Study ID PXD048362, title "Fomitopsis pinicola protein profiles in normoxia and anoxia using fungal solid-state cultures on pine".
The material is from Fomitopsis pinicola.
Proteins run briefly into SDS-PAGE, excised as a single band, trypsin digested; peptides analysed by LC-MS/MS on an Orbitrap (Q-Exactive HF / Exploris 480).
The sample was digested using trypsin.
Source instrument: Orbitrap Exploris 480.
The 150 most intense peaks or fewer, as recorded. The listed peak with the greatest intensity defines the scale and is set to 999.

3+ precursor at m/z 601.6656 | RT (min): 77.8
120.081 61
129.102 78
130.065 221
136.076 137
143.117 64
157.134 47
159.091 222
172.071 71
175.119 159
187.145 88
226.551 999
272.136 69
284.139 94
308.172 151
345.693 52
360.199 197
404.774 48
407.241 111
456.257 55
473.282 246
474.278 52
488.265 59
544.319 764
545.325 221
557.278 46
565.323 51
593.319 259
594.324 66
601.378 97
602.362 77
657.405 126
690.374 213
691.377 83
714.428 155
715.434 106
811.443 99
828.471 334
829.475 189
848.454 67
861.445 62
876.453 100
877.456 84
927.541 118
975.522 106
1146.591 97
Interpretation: LGHVWPWVNGIALANR (prob. 0.99)
Chemical formula: C85H127N25O19
Precursor mass error: +0.5 ppm
Backbone bonds with an ion: 12 of 15
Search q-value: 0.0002
Measured neutral mass: 1801.975 Da
Stretches of unproven order: L1-H3, A14-N15
Peak identities: 143.117 (a_2), 159.091 (imm(W)), 172.071 (internal NG), 175.119 (y_1), 272.136 (y_2-NH3), 284.139 (internal WP), 308.172 (b_3), 345.693 (b_6^2+), 360.199 (y_3), 407.241 (b_4), 456.257 (y_4-NH3), 473.282 (y_4), 488.265 (b_8^2+), 544.319 (y_5), 545.325 (y_5 isotope), 565.323 (a_5), 593.319 (b_5), 594.324 (b_5 isotope), 657.405 (y_6), 690.374 (b_6), 691.377 (b_6 isotope), 714.428 (y_7), 715.434 (y_7 isotope), 811.443 (y_8-NH3), 828.471 (y_8), 829.475 (y_8 isotope), 848.454 (a_7), 876.453 (b_7), 877.456 (b_7 isotope), 927.541 (y_9), 975.522 (b_8), 1146.591 (b_10)